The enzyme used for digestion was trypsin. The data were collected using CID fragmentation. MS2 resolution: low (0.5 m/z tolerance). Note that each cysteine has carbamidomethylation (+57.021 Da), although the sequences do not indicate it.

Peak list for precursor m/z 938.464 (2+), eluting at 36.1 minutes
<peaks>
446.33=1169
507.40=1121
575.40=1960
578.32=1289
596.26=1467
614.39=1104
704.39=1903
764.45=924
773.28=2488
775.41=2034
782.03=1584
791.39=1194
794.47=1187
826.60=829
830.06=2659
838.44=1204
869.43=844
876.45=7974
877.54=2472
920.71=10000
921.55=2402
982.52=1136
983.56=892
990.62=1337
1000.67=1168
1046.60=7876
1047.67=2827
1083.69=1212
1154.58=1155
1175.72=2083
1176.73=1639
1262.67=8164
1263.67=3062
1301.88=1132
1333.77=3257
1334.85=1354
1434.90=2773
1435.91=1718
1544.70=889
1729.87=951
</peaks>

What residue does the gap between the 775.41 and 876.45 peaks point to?
The distance between the peaks is 101.04, which fits the residue mass of threonine (T), 101.05.

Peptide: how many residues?
18 amino acid residues.

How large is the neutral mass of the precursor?
1874.913 Da = 2 × (m/z − 1.00728).

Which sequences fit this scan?
EALQTASEGLTAEELGEK (prob. 99%)

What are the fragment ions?
y4	446.33
y5	575.40
y6	704.39
y7	775.41
y8	876.45
y10	1046.60
y11	1175.72
y12	1262.67
y13	1333.77
y14	1434.90
y15++	782.03
y16++	838.44
b6	614.39
b10	1000.67
b17	1729.87
b6-H2O	596.26
b9-H2O	869.43
b10-H2O	982.52
b12-H2O	1154.58
y8 M+1	877.54
y10 M+1	1047.67
y11 M+1	1176.73
y12 M+1	1263.67
y13 M+1	1334.85
y14 M+1	1435.91

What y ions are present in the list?
y4, y5, y6, y7, y8, y10, y11, y12, y13, y14, y15 and y16.

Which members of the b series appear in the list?
b6, b10 and b17.